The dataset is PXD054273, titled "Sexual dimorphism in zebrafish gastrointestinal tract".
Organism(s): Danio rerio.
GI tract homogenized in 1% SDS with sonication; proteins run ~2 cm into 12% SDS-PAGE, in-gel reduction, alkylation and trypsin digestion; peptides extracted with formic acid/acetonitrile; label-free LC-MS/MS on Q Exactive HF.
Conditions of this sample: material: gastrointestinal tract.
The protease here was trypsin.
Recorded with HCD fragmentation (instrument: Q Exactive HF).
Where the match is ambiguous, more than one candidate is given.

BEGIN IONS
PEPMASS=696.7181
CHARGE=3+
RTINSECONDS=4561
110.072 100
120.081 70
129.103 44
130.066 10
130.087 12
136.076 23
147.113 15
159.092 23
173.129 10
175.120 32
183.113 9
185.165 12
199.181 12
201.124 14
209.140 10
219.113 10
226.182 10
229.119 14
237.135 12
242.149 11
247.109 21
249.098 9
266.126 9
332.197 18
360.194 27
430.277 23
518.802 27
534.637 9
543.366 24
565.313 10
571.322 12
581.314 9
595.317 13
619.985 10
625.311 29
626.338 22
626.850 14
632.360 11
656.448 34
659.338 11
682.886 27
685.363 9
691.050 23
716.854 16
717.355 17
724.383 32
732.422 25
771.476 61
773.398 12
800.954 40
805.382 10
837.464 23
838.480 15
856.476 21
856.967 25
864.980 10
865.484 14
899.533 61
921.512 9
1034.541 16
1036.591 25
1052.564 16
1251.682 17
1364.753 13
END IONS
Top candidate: (fo)-AFLQHVISQHQDLLAAIR
Estimated probability: 0.75
Competing matches: none found
Neutral mass: 2087.132 Da
Fragment assignments:
  110.072 Imm-H
  120.081 Imm-F
  899.533 y8+
  771.476 y7+
  800.954 y14++
  656.448 y6+
  175.120 y1+
  724.383 b6+
  625.311 b5+
  360.194 b3+
  682.886 y12++
  518.802 y9++
  1036.591 y9+
  732.422 y13++
  543.366 y5+
  837.464 b7+
  430.277 y4+
  691.050 p-NH3+++
  626.338 y11++
  856.476 y15-NH3++
  247.109 b2+
  332.197 a3+
  717.355 b12++ iso1
  1251.682 y11+
  716.854 b12++
  1052.564 b9+
  1034.541 b9-H2O+
  229.119 int. DL
  201.124 int. IS
  865.484 y15++ iso1
  595.317 b10++
  1364.753 y12+
  773.398 b13++
  237.135 int. HV
  659.338 b11++
  242.149 int. LQ
  209.140 int. HV-CO
  219.113 a2+
  173.129 int. IS-CO
  864.980 y15++
  921.512 y16++
  266.126 int. QH
  183.113 int. IS-H2O